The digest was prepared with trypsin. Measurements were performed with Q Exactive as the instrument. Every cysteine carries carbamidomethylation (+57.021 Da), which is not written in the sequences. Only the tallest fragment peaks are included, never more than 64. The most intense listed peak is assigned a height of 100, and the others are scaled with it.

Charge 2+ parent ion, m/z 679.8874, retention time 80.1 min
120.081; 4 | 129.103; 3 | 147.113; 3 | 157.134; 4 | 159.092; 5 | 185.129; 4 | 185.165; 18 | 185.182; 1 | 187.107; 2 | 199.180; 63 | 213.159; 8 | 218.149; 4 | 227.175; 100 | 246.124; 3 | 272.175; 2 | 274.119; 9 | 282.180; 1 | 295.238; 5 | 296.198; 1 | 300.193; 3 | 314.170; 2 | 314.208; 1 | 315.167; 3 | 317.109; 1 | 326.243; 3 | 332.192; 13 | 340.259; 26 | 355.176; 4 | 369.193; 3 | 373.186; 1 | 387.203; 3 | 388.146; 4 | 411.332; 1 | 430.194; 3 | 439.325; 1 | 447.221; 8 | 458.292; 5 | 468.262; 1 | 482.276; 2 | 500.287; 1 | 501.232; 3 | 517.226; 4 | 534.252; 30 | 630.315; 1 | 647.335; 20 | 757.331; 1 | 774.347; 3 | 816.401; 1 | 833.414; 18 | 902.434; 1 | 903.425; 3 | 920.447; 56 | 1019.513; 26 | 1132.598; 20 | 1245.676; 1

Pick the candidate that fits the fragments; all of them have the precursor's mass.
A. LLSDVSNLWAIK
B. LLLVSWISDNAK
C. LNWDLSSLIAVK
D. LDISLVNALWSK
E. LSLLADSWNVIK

Best fit: B
Matched ions (b and y): 5 for A, 14 for B, 3 for C, 2 for D and 3 for E.

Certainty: 99%
Matched peaks: y1-H2O 129.10 | y1 147.11 | W immonium 159.09 | LV-CO internal 185.17 | VS internal 187.11 | a2 199.18 | LV internal 213.16 | y2 218.15 | b2 227.18 | SW-CO internal 246.12 | SW internal 274.12 | LVS-H2O internal 282.18 | LVS internal 300.19 | y3-NH3 315.17 | SDN internal 317.11 | LLV internal 326.24 | y3 332.19 | b3 340.26 | VSW-H2O internal 355.18 | SWI-H2O internal 369.19 | VSW internal 373.19 | SWI internal 387.20 | SDNA internal 388.15 | a4 411.33 | y4-NH3 430.19 | b4 439.33 | y4 447.22 | y5-NH3 517.23 | y5 534.25 | y6-NH3 630.32 | y6 647.34 | y7 833.41 | y8-H2O 902.43 | y8-NH3 903.43 | y8 920.45 | y9 1019.51 | y10 1132.60 | y11 1245.68